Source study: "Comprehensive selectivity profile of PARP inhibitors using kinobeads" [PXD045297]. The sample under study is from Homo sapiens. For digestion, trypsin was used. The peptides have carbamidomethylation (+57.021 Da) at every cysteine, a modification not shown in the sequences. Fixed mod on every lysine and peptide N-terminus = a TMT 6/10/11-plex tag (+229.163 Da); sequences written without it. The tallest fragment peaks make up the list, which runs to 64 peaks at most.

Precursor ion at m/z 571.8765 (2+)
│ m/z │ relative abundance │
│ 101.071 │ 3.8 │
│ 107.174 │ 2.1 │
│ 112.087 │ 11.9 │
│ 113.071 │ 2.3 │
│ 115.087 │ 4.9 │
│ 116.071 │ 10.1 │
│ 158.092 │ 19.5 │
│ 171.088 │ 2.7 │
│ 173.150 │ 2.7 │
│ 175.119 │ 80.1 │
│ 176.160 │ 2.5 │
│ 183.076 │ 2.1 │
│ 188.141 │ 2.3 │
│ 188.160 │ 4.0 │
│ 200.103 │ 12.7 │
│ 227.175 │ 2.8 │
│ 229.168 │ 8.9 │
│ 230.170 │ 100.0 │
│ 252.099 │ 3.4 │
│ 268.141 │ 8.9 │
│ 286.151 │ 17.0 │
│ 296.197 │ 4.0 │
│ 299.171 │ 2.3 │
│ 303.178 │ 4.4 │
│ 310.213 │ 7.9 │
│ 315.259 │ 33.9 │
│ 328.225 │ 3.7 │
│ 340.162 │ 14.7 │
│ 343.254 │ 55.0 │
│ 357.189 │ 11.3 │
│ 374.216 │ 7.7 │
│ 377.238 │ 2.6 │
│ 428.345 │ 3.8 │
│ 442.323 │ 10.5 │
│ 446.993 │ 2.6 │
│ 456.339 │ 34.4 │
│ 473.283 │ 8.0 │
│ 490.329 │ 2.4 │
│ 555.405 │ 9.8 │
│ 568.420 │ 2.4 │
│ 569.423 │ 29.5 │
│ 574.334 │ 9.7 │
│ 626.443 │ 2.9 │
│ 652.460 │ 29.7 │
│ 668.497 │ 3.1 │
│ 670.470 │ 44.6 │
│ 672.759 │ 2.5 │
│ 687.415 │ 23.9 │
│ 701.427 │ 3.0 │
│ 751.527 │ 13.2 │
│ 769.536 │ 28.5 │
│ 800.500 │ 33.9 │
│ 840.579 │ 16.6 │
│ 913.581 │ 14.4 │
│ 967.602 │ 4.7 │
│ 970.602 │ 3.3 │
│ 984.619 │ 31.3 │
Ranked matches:
1. LILTVAQR (confidence 99%)
Modified residues: only the fixed ones | Theoretical neutral mass: 1141.7386 Da | Mass error: -0.1 ppm | Explained intensity: 79% | Bond coverage: 7 of 7 | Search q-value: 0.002 | From protein: Non-receptor tyrosine-protein kinase TYK2 (TYK2, P29597) | Organism: Homo sapiens
Fragment assignments:
101.071,Q immonium
112.087,R-17 immonium
158.092,y1-17
175.119,y1
200.103,internal AQ
227.175,internal IL
230.170,intact tag
286.151,y2-17
299.171,internal VAQ
303.178,y2
310.213,internal ILT-18
315.259,a1
328.225,internal ILT
343.254,b1
357.189,y3-17
374.216,y3
428.345,a2
456.339,b2
473.283,y4
569.423,b3
574.334,y5
652.460,b4-18
670.470,b4
687.415,y6
751.527,b5-18
769.536,b5
800.500,y7
840.579,b6